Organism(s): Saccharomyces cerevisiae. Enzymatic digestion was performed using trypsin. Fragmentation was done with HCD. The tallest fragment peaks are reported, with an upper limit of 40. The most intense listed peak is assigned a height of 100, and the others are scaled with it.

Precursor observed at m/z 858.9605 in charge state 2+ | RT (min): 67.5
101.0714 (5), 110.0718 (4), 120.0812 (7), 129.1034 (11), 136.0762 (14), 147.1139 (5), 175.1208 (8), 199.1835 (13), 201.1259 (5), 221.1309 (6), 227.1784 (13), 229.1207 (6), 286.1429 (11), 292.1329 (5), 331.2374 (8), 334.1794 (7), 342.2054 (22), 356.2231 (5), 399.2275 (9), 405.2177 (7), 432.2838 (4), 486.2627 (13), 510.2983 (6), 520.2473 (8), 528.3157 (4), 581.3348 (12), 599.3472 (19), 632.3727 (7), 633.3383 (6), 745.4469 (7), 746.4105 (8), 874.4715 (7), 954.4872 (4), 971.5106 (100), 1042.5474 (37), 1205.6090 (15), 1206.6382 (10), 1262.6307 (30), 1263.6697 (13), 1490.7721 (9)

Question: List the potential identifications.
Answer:
* ILDLGYAPGAWSQVAR, almost certain, 99%

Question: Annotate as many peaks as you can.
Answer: imm(Q) (101.0714), imm(Y) (136.0762), y1 (175.1208), a2 (199.1835), internal-LD-CO (201.1259), b2 (227.1784), internal-LD (229.1207), internal-DLG (286.1429), internal-GYA (292.1329), internal-LGY (334.1794), b3 (342.2054), internal-LDLG (399.2275), internal-LGYA (405.2177), y9++ (486.2627), b7 (746.4105), y9-NH3 (954.4872), b10 (971.5106), y10 (1042.5474), y11 (1205.6090), y12 (1262.6307)

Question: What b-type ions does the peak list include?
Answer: b2, b3, b7 and b10.

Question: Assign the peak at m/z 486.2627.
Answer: That peak, m/z 486.2627, is y9++: the last 9 residues (PGAWSQVAR), charge 2+.

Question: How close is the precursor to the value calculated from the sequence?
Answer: The m/z should be 858.9570 in theory, so the error is +4.0 ppm.

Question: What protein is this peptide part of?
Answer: rRNA methyltransferase 2, mitochondrial (MRM2, P53123), residues 76 to 91.